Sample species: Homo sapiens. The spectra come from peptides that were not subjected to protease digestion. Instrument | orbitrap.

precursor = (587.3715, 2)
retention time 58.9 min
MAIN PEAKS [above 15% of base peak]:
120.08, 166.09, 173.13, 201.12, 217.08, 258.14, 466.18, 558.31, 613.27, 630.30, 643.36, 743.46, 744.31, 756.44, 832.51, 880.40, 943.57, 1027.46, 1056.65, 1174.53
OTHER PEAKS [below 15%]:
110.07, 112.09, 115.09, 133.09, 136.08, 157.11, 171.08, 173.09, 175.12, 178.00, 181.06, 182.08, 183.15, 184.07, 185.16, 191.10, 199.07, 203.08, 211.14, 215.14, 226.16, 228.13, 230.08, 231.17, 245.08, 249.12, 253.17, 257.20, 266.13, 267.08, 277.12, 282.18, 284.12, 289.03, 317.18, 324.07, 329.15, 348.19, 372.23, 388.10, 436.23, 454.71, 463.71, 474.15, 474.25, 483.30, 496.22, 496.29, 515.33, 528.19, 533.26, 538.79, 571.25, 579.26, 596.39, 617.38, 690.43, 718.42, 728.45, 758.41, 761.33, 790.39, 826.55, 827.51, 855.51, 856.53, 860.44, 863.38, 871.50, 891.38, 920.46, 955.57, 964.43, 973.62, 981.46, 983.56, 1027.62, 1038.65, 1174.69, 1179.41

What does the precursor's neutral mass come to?
From (m/z − 1.00728) × 2 we get 1172.728 Da.

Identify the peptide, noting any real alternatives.
SLFLRTPKIV
How sure: confident

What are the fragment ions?
y2: 231.17
y7: 826.55
y8: 973.62
b2: 201.12
b3: 348.19
b5: 617.38
b6: 718.42
b8: 943.57
b9: 1056.65
b9-18: 1038.65
a2: 173.13
a6: 690.43
internal RTPK: 483.30
immonium R-17: 112.09
immonium F: 120.08

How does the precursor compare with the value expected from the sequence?
Computed m/z 587.3713, giving +0.3 ppm error.

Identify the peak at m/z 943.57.
m/z: 943.57 | Ion: b8 | Description: the first 8 residues (SLFLRTPK), charge 1+